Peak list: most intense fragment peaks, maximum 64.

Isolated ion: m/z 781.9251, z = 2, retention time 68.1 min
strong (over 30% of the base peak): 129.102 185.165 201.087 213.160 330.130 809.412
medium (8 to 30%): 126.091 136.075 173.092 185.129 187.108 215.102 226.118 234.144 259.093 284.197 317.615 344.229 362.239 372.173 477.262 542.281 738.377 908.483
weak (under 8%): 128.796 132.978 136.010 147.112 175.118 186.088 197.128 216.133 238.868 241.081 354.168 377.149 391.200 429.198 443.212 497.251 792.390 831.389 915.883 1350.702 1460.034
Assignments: 147.112 y(1) +K, 234.144 y(2) +S, 362.239 y(3) +K, 477.262 y(4) +D, 738.377 y(6) +NF, 809.412 y(7) +A, 908.483 y(8) +V, 213.160 b(2) +VI, 284.197 b(3) +A, 542.281 b(5) +EE, 129.102 y(1)-18, 216.133 y(2)-18, 344.229 y(3)-18, 792.390 y(7)-17, 185.165 a(2), 173.092 internal AE-28, 185.129 internal IA, 186.088 internal AN, 201.087 internal AE, 241.081 internal EE-18, 259.093 internal EE, 330.130 internal AEE, 354.168 internal EEL-18, 372.173 internal EEL, 391.200 internal FDK, 443.212 internal IAEE
Sequence: VIAEELVANFDKSK, probability 99%
Modified residues: none; Elemental formula: C70H115N17O23; Error: +0.3 ppm; Intensity explained: 77%

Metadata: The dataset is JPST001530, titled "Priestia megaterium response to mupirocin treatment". This one is from Priestia megaterium NBRC 15308 = ATCC 14581. Sample details: strain: NBRC 15308 (ATCC 14581). The digestion used trypsin. Spectrometer: Q Exactive.